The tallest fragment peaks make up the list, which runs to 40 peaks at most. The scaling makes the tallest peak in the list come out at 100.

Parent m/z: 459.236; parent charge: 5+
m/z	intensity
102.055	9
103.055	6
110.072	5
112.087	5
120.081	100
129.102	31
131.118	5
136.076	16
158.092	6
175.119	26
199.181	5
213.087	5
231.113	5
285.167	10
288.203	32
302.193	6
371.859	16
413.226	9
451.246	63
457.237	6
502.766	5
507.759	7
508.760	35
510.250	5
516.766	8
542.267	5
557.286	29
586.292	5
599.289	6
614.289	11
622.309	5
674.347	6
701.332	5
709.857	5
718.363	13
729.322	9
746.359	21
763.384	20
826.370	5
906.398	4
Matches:
- RQQEGFKGTFPDAREQEIR (firm)
Calculated mass: 2291.1407 Da; Bonds covered: 13 of 18; Protein: Non-POU domain-containing octamer-binding protein (NONO, Q15233); Position in protein: 365-383; Taxon: Homo sapiens; Order not fixed by the main ion series: R1-Q2, G8-T9, A13-R14, E15-E17
Annotated peaks:
102.055	9	immonium E
103.055	6	none
110.072	5	none
112.087	5	immonium R-NH3
120.081	100	immonium F
129.102	31	none
131.118	5	none
136.076	16	none
158.092	6	y1-NH3
175.119	26	y1
199.181	5	none
213.087	5	internal PD
231.113	5	none
285.167	10	b2
288.203	32	y2
302.193	6	none
371.859	16	y9+++
413.226	9	b3
451.246	63	y7++
457.237	6	b8-H2O++
502.766	5	none
507.759	7	b9-H2O++
508.760	35	y8++
510.250	5	none
516.766	8	b9++
542.267	5	b4
557.286	29	y9++
586.292	5	none
599.289	6	b5
614.289	11	none
622.309	5	y10-NH3++
674.347	6	y5
701.332	5	none
709.857	5	y12++
718.363	13	a6
729.322	9	none
746.359	21	b6
763.384	20	none
826.370	5	none
906.398	4	none

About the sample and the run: The sample material stems from Homo sapiens. Sample conditions: material: peripheral blood mononuclear cells; treatment: inflammatory stimulation plus dexamethasone; extract: nuclear proteins; method: Q Exactive LC-MS/MS. Digestion: trypsin. The experiment used HCD for fragmentation.